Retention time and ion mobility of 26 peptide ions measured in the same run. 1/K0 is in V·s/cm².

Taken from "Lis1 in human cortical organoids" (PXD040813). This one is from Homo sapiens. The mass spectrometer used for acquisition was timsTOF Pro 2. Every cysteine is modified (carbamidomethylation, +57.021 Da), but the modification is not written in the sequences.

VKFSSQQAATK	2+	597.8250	7.1	0.872
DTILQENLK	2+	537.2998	37.9	0.843
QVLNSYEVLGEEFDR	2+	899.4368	62.4	1.052
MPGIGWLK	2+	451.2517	55.7	0.757
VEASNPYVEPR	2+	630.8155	22.9	0.917
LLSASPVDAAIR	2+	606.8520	45.3	0.873
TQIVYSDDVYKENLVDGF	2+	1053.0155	66.4	1.159
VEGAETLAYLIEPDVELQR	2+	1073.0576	78.8	1.148
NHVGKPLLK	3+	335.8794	7.2	0.682
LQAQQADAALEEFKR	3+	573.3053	42.0	0.835
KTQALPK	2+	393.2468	1.4	0.729
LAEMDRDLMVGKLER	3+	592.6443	44.4	0.834
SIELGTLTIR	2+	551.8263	55.9	0.856
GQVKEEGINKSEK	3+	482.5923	3.3	0.772
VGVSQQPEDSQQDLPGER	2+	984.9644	30.1	1.042
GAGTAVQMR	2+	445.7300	9.1	0.764
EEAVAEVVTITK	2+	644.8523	44.4	0.907
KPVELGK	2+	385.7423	3.7	0.745
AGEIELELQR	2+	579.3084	41.5	0.862
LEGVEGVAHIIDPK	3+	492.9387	51.4	0.763
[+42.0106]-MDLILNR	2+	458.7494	70.9	0.774
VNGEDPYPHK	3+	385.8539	8.1	0.683
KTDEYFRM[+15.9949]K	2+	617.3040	26.1	0.919
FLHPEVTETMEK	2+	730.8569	34.4	0.995
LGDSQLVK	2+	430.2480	17.4	0.750
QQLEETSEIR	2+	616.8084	19.9	0.879